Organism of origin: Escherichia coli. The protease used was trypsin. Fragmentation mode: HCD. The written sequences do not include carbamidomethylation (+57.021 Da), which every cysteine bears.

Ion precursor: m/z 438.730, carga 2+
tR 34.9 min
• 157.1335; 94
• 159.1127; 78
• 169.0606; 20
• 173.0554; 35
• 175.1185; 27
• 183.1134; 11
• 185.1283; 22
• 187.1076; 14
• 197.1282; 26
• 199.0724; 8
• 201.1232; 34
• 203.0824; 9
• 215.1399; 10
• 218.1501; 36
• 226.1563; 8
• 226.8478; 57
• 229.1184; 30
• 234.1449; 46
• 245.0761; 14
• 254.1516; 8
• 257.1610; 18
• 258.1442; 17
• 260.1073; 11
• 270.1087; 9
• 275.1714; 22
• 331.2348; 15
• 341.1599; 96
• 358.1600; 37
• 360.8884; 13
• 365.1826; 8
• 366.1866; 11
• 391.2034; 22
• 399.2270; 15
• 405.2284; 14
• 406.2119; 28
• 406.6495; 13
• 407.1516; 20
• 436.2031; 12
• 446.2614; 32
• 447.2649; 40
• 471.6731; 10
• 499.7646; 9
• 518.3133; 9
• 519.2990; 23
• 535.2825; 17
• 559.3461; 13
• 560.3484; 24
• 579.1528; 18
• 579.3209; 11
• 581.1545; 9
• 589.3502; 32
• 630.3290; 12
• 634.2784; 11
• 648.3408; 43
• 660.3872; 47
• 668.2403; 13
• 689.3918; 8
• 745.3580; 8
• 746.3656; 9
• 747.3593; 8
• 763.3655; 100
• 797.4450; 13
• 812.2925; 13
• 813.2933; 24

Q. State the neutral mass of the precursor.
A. Computed: 875.445 Da. Method: (m/z − 1.00728) × 2.

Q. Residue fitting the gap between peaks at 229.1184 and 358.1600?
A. The gap amounts to 129.0416; the matching residue is glutamate (E) at residue mass 129.0426.

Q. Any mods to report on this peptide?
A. The answer is no.

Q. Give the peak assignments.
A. y2 +QK = 275.1714, y3 +M = 406.2119, y4 +L = 519.2990, y5 +E = 648.3408, y6 +D = 763.3655, b2 +ID = 229.1184, b3 +E = 358.1600, y2-H2O = 257.1610, y2-NH3 = 258.1442, y5-H2O = 630.3290, y6-H2O = 745.3580, a2 = 201.1232

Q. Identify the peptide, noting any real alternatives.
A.
  IDELMQK (confidence 0.99)
Probable second peptide in the scan: DGAANSHAAIMVR/3 at m/z 438.22, with b2 = 173.0554, y1 = 175.1185, y3 = 405.2284, y4 = 518.3133, y5 = 589.3502, y6 = 660.3872, y7 = 797.4450